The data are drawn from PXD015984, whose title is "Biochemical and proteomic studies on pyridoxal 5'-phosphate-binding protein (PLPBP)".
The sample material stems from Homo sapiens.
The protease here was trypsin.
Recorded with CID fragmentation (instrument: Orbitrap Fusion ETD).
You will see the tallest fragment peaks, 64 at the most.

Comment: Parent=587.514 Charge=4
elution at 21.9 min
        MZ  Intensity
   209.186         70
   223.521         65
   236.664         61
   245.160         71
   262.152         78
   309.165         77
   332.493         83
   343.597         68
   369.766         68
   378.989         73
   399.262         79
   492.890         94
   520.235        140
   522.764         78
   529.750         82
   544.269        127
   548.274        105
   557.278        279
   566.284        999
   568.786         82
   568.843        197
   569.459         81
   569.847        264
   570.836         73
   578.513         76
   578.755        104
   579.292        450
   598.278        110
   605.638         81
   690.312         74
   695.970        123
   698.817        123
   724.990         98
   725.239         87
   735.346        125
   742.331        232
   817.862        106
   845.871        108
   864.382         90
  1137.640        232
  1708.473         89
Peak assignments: y2 (262.152), y4 (520.235), y10²⁺ (529.750), y11²⁺ (598.278), y14²⁺ (698.817), y15²⁺ (742.331), b7 (735.346), b8 (864.382), b18²⁺ (845.871), b21³⁺ (695.970), b22³⁺ (724.990), y14-NH3²⁺ (690.312)
Ranked matches: {"SSSRGPYESGSGHSSGLGHQ(deam)ESR": "85%"}
Modified residues: deamidation on Q20
Calculated monoisotopic mass: 2346.0221 Da
Share of listed intensity explained: 24%
Bonds covered: 9 of 22
From protein: Hornerin (HRNR, Q86YZ3)
Residues: 568-590
Protein's organism: Homo sapiens
Residues whose order the peaks leave open: S1-Y7, G10-G12, S14-G18, Q20-E21